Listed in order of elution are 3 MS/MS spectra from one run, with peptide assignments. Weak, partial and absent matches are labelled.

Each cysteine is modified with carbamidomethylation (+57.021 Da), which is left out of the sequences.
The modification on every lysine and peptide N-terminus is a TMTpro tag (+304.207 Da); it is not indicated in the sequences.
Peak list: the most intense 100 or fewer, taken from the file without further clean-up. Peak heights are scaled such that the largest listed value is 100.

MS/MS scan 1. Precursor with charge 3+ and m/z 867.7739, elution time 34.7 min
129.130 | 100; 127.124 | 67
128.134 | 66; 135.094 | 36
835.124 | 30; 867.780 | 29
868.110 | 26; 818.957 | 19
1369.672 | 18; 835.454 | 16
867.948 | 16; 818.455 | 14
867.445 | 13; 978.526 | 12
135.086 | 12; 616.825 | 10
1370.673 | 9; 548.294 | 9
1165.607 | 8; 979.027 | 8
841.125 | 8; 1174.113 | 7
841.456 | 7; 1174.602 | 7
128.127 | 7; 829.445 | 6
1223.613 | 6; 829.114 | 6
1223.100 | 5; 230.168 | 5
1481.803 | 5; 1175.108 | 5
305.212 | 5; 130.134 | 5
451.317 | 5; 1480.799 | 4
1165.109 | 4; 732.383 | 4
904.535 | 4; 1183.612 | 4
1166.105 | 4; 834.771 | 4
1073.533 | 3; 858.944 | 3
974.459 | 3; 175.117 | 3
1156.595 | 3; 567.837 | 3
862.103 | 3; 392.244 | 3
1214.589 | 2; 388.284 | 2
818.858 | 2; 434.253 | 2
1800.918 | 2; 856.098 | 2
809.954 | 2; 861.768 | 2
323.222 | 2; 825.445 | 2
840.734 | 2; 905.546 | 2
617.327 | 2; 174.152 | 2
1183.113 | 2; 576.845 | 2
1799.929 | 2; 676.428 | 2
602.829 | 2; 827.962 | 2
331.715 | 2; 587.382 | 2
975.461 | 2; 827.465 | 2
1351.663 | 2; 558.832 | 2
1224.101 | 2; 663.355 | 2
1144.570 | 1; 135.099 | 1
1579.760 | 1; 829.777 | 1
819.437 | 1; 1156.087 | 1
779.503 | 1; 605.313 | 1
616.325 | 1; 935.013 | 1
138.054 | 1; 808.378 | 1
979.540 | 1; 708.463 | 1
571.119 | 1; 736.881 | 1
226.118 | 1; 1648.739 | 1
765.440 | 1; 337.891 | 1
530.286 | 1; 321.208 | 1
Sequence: SSS[Phospho]PGKPQAVSSLNSSHSR, high; SS[Phospho]SPGKPQAVSSLNSSHSR, very low
Theoretical neutral mass: 2600.3205 Da
Fragment ions, taking the likeliest candidate: 129.130 is tag reporter, 127.124 is tag reporter, 128.134 is tag reporter, 835.124 is precursor-H3PO4^3, 867.780 is precursor^3, 868.110 is precursor^3 isotope, 1369.672 is y13, 835.454 is precursor-H3PO4^3 isotope, 978.526 is y16^2, 616.825 is b6^2, 1370.673 is y13 isotope, 548.294 is b3-H3PO4, 1165.607 is b18-H3PO4^2 isotope, 979.027 is y16^2 isotope, 128.127 is tag reporter, 305.212 is cleaved tag, 130.134 is tag reporter, 1165.109 is b18-H3PO4^2, 1166.105 is b18-H3PO4^2 2nd isotope, 1073.533 is y10, 974.459 is y9, 175.117 is y1, 567.837 is b6-H3PO4^2, 862.103 is precursor-H2O^3 isotope, 392.244 is b1, 861.768 is precursor-H2O^3, 617.327 is b6^2 isotope, 587.382 is internal PGK, 975.461 is y9 isotope, 1351.663 is y13-H2O, 1144.570 is y11, 765.440 is b10-H3PO4^2

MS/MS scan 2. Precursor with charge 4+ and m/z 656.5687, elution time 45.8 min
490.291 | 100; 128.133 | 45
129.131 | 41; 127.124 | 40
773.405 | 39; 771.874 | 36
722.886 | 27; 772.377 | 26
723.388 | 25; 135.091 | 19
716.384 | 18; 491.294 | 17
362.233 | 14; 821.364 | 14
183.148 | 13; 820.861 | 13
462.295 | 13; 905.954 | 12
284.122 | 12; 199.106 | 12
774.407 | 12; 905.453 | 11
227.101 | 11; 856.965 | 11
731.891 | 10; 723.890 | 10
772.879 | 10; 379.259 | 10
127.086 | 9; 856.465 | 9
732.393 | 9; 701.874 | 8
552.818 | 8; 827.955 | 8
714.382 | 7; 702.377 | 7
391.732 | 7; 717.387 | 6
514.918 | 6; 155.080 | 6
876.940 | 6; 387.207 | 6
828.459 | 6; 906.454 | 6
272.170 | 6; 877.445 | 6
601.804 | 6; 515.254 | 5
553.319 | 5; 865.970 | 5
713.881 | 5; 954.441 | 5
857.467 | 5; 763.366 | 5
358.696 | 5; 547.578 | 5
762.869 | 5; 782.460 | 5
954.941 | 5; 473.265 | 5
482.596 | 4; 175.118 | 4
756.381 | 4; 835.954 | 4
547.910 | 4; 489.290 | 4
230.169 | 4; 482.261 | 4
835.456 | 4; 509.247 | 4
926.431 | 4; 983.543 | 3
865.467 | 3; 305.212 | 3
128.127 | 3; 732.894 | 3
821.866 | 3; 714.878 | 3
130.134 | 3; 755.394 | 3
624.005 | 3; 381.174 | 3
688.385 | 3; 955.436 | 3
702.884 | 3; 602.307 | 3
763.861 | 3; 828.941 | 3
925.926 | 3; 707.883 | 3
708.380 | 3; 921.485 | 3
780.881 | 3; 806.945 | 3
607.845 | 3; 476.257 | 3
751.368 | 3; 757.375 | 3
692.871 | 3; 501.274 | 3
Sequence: GQPEGPLPSSS[Phospho]PRS[Phospho]PSGLRPR, high; GQPEGPLPSS[Phospho]SPRS[Phospho]PSGLRPR, very low
Theoretical neutral mass: 2622.2641 Da
Fragment ions, taking the likeliest candidate: 490.291 is b2, 128.133 is tag reporter, 129.131 is tag reporter, 127.124 is tag reporter, 773.405 is b5, 771.874 is y14-H3PO4^2, 772.377 is y14-H3PO4^2 isotope, 716.384 is b4, 491.294 is b2 isotope, 362.233 is b1, 821.364 is y14^2 isotope, 820.861 is y14^2, 462.295 is a2, 905.954 is y17-H3PO4^2 isotope, 284.122 is internal PEG, 199.106 is internal PE-CO, 774.407 is b5 isotope, 905.453 is y17-H3PO4^2, 227.101 is internal PE, 772.879 is y14-H3PO4^2 2nd isotope, 127.086 is internal GP-CO, 552.818 is y10-H3PO4^2, 391.732 is y7^2, 717.387 is b4 isotope, 155.080 is internal GP, 876.940 is y16-H3PO4^2, 906.454 is y17-H3PO4^2 2nd isotope, 272.170 is y2, 877.445 is y16-H3PO4^2 isotope, 601.804 is y10^2, 553.319 is y10-H3PO4^2 isotope, 954.441 is y17^2, 547.578 is y14^3, 782.460 is y7, 954.941 is y17^2 isotope, 473.265 is b2-NH3, 175.118 is y1, 756.381 is b5-NH3, 547.910 is y14^3 isotope, 482.261 is internal PLPSS, 926.431 is y16^2 isotope, 983.543 is b7, 305.212 is cleaved tag, 128.127 is tag reporter, 821.866 is y14^2 2nd isotope, 130.134 is tag reporter, 755.394 is b5-H2O, 381.174 is internal PEGP, 688.385 is a4, 955.436 is y17^2 2nd isotope, 602.307 is y10^2 isotope, 925.926 is y16^2

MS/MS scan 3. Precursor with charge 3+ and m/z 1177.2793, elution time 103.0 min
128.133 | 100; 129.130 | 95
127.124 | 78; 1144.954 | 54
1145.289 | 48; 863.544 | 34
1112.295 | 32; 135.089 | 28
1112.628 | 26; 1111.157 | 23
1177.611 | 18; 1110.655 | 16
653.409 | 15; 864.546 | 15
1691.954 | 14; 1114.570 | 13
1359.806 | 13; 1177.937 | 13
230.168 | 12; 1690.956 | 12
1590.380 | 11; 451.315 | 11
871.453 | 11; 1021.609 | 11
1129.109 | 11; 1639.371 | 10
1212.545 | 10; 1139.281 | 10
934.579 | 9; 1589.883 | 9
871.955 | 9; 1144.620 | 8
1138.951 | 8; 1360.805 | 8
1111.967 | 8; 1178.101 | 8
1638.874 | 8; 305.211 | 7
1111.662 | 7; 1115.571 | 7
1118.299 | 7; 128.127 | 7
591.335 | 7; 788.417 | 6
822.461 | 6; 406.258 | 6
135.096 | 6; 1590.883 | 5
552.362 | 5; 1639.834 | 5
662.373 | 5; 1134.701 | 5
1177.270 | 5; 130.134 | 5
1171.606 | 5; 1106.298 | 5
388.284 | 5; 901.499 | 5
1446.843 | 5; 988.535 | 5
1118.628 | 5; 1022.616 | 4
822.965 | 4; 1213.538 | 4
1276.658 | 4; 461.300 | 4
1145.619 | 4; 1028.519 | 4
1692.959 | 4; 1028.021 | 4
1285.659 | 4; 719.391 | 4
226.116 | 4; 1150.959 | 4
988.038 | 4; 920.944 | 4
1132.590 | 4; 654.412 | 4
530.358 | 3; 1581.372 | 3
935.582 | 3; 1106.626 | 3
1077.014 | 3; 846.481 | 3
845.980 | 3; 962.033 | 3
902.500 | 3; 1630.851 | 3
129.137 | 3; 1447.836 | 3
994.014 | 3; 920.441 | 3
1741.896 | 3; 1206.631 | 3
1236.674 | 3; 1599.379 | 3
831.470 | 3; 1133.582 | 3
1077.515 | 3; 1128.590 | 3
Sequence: TGQAGS[Phospho]LSGS[Phospho]PKPFSPQLSAPITTK, moderate; TGQAGS[Phospho]LS[Phospho]GSPKPFSPQLSAPITTK, very low; TGQAGSLS[Phospho]GS[Phospho]PKPFSPQLSAPITTK, very low
Fragment ions, taking the likeliest candidate: 128.133 is tag reporter, 129.130 is tag reporter, 127.124 is tag reporter, 863.544 is y5, 1111.157 is y15^2 isotope, 1177.611 is precursor^3 isotope, 1110.655 is y15^2, 653.409 is y3, 864.546 is y5 isotope, 1691.954 is y13 isotope, 1359.806 is y10, 1177.937 is precursor^3 2nd isotope, 1690.956 is y13, 451.315 is y1, 871.453 is b12-H3PO4^2, 1021.609 is y7, 1212.545 is b10-H3PO4, 934.579 is y6, 871.955 is b12-H3PO4^2 isotope, 1144.620 is precursor-H3PO4^3, 1360.805 is y10 isotope, 305.211 is cleaved tag, 1111.662 is y15^2 2nd isotope, 128.127 is tag reporter, 591.335 is b3, 788.417 is b6-H3PO4, 406.258 is b1, 552.362 is y2, 662.373 is b4, 1134.701 is y8, 1177.270 is precursor^3, 130.134 is tag reporter, 1171.606 is precursor-NH3^3, 901.499 is b7-H3PO4, 1446.843 is y11, 1022.616 is y7 isotope, 1692.959 is y13 2nd isotope, 719.391 is b5, 226.116 is internal PQ, 920.944 is b12^2 isotope, 654.412 is y3 isotope, 530.358 is internal PK, 935.582 is y6 isotope, 1077.014 is b15-H2O^2, 846.481 is y13^2 isotope, 845.980 is y13^2, 902.500 is b7-H3PO4 isotope, 129.137 is tag reporter, 1447.836 is y11 isotope, 920.441 is b12^2, 1741.896 is b12-H3PO4, 1077.515 is b15-H2O^2 isotope

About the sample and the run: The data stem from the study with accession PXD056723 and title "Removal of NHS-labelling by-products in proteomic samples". The study covers Homo sapiens and Bos taurus. The study develops a post-labelling treatment to reverse over-labelling of serine, threonine and tyrosine residues by NHS-ester isobaric (TMT) reagents, aiming to improve identification and quantitation. A BSA/casein digest was treated with methanol, ammonium hydroxide, hydroxylamine or methylamine, and TMTpro-labelled Expi293 human cell peptides were quenched with Tris, hydroxylamine or methylamine, then pooled and phospho-enriched to test compatibility with phosphopeptides. Sample details: strain: Expi293; material: cell line tryptic peptides; treatment: pooled quench conditions; extract: phosphopeptide enriched (Zr IMAC); pooled channels: Tris, hydroxylamine, methylamine quench. Proteins were subjected to digestion with trypsin. Instrument: Orbitrap Ascend, HCD.